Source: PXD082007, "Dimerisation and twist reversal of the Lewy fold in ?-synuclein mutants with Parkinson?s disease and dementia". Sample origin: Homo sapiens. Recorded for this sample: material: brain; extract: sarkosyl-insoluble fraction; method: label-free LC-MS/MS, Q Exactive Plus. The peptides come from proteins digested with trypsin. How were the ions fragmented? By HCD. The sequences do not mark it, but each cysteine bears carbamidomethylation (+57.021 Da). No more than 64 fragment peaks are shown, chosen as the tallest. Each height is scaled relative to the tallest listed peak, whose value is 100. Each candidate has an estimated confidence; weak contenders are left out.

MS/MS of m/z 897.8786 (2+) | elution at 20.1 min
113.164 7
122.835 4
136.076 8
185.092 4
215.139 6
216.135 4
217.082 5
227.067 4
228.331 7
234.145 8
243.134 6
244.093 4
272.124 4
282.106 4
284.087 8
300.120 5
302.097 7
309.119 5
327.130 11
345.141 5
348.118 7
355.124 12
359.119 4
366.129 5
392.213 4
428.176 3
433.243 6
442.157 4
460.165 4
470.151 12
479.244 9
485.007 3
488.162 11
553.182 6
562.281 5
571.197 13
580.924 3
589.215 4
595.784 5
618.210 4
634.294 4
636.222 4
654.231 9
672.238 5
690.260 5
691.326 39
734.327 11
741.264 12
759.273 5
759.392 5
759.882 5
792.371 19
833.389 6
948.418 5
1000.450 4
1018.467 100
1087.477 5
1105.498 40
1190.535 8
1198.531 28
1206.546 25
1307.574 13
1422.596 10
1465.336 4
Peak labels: y2 = 234.145 | y4 = 392.213 | y5 = 479.244 | y7 = 691.326 | y8 = 792.371 | y10 = 1018.467 | y11 = 1105.498 | y12 = 1206.546 | y13 = 1307.574 | b3 = 302.097 | b5 = 488.162 | b6 = 589.215 | b7 = 690.260 | y2-H2O = 216.135 | y10-H2O = 1000.450 | y11-H2O = 1087.477 | b2-H2O = 227.067 | b3-H2O = 284.087 | b4-H2O = 355.124 | b5-H2O = 470.151 | b6-H2O = 571.197 | b7-H2O = 672.238 | b8-H2O = 759.273 | a2 = 217.082 | a5 = 460.165 | int. SP = 185.092 | int. DGA = 244.093 | int. PDS-H2O = 282.106 | int. PDS = 300.120 | int. GADT = 345.141 | int. DGAD = 359.119
ID: EDGADTTSPETPDSSASK [99%]
Mods: none
Elemental formula: C70H111N19O36
Error: -0.7 ppm
Explained intensity: 64%
Source protein: Dynactin subunit 1 (DCTN1, Q14203)
Protein positions: 98-115
Observed mass: 1793.743 Da
Peptide ends: one end was not made by the enzyme
Residues the ladder does not order: E1-G3, A4-D5, P9-E10, P12-D13, S15-A16, S17-K18